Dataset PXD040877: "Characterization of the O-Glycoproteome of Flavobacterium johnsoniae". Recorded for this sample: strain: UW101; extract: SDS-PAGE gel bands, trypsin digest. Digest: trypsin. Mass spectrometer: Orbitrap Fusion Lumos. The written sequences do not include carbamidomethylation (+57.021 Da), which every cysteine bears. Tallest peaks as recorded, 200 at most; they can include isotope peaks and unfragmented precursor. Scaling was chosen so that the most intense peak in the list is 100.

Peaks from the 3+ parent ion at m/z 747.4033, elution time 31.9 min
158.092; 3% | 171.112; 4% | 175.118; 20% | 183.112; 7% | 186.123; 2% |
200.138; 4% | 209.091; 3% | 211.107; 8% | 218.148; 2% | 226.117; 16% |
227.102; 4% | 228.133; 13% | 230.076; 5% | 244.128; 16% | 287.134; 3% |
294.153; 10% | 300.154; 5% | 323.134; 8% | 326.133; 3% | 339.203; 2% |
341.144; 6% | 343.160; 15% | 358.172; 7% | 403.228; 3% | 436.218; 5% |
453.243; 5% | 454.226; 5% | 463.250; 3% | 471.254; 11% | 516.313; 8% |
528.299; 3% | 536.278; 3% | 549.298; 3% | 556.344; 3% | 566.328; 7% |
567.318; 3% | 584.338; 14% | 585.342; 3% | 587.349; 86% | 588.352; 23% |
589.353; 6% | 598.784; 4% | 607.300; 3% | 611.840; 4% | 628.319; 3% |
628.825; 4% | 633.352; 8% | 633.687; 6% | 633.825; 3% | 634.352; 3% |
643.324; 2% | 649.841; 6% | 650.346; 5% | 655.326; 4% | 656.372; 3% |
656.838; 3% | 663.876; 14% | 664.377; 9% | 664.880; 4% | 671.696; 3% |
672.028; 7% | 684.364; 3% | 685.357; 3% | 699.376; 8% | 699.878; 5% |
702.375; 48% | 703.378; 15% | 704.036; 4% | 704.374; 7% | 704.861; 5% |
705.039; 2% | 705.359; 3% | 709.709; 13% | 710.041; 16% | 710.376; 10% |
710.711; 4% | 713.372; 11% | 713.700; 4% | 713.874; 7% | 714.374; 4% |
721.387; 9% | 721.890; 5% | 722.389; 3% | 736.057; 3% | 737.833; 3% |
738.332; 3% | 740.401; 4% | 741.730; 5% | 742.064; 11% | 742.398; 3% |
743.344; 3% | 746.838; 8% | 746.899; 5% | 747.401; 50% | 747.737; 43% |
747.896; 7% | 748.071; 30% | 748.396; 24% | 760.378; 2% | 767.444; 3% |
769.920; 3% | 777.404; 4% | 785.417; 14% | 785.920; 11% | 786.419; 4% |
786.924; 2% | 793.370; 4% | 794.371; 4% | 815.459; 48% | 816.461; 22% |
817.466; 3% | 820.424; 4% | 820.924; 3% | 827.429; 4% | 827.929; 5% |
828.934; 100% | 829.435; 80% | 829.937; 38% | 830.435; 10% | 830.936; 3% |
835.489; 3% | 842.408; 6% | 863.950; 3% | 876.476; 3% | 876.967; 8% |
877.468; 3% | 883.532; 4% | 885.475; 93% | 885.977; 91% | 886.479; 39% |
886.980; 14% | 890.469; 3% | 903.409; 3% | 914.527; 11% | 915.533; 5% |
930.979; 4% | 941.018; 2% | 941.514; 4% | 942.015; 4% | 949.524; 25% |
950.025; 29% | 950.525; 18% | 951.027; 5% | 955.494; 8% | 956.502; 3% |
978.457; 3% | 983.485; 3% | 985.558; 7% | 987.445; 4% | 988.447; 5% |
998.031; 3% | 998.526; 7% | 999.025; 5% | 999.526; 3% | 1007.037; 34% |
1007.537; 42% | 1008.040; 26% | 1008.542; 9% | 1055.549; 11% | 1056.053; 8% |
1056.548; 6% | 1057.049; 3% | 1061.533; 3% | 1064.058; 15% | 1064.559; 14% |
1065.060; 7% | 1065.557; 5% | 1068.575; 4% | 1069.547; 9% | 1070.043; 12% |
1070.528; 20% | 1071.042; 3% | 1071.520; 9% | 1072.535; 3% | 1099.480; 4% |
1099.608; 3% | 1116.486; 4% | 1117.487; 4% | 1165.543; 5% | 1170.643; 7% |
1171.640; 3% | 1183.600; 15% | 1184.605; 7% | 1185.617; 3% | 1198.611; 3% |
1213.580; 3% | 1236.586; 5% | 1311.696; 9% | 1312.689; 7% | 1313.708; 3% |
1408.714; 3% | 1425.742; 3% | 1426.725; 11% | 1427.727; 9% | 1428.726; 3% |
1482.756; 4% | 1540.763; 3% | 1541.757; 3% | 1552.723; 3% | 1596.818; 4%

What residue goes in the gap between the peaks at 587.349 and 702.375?
Here the gap is 115.026, a match for asparagine (N) with deamidation with its residue mass of 115.027.

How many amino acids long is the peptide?
20 amino acid residues.

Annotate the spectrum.
175.118 is y1 +R | 403.228 is y3 +VE | 516.313 is y4 +L | 587.349 is y5 +A | 702.375 is y6 +N[Deamidated] | 815.459 is y7 +L | 914.527 is y8 +V | 985.558 is y9 +A | 1099.608 is y10 +N | 1170.643 is y11 +A | 663.876 is y12^2 +R | 721.387 is y13^2 +D | 785.417 is y14^2 +Q | 828.934 is y15^2 +S | 885.475 is y16^2 +L | 949.524 is y17^2 +K | 633.352 is y17^3 | 1007.037 is y18^2 +D | 671.696 is y18^3 | 1064.058 is y19^2 +N | 709.709 is y19^3 | 228.133 is b2 +IN | 343.160 is b3 +D | 471.254 is b4 +K | 584.338 is b5 +L | 628.319 is b11^2 | 1425.742 is b13 +AV | 713.372 is b13^2 | 769.920 is b14^2 +L | 827.429 is b15^2 +N[Deamidated] | 158.092 is y1-NH3 | 287.134 is y2-NH3 | 684.364 is y6-H2O | 820.424 is y15-NH3^2 | 876.476 is y16-H2O^2 | 876.967 is y16-NH3^2 | 941.018 is y17-NH3^2 | 998.031 is y18-H2O^2 | 998.526 is y18-NH3^2 | 1055.549 is y19-NH3^2 | 211.107 is b2-NH3 | 326.133 is b3-NH3 | 453.243 is b4-H2O | 454.226 is b4-NH3 | 566.328 is b5-H2O | 655.326 is b12-NH3^2 | 1408.714 is b13-NH3 | 704.861 is b13-NH3^2 | 200.138 is a2 | 556.344 is a5 | 741.730 is p-NH3^3 | 747.401 is p^3 | 171.112 is AV internal | 230.076 is ND internal | 244.128 is DK internal | 300.154 is LN[Deamidated]A internal | 358.172 is NDK internal | 585.342 is b5 M+1 | 588.352 is y5 M+1 | 589.353 is y5 M+2 | 628.825 is b11^2 M+1 | 633.687 is y17^3 M+1 | 664.377 is y12^2 M+1 | 664.880 is y12^2 M+2 | 703.378 is y6 M+1 | 705.359 is b13-NH3^2 M+1 | 710.041 is y19^3 M+1 | 710.376 is y19^3 M+2 | 710.711 is y19^3 M+3 | 713.874 is b13^2 M+1 | 714.374 is b13^2 M+2 | 721.890 is y13^2 M+1 | 722.389 is y13^2 M+2 | 742.064 is p-NH3^3 M+1 | 742.398 is p-NH3^3 M+2 | 747.737 is p^3 M+1 | 748.071 is p^3 M+2 | 785.920 is y14^2 M+1 | 786.419 is y14^2 M+2 | 786.924 is y14^2 M+3 | 816.461 is y7 M+1 | 817.466 is y7 M+2 | 820.924 is y15-NH3^2 M+1 | 827.929 is b15^2 M+1 | 829.435 is y15^2 M+1 | 829.937 is y15^2 M+2 | 830.435 is y15^2 M+3 | 877.468 is y16-NH3^2 M+1 | 885.977 is y16^2 M+1 | 886.479 is y16^2 M+2 | 886.980 is y16^2 M+3 | 915.533 is y8 M+1 | 941.514 is y17-NH3^2 M+1 | 942.015 is y17-NH3^2 M+2 | 950.025 is y17^2 M+1 | 950.525 is y17^2 M+2 | 951.027 is y17^2 M+3 | 999.025 is y18-NH3^2 M+1 | 999.526 is y18-NH3^2 M+2 | 1007.537 is y18^2 M+1 | 1008.040 is y18^2 M+2 | 1008.542 is y18^2 M+3 | 1056.053 is y19-NH3^2 M+1 | 1056.548 is y19-NH3^2 M+2 | 1057.049 is y19-NH3^2 M+3 | 1064.559 is y19^2 M+1 | 1065.060 is y19^2 M+2 | 1065.557 is y19^2 M+3 | 1171.640 is y11 M+1

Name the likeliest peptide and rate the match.
1. INDKLSQDRANAVLN[Deamidated]ALVER, 99%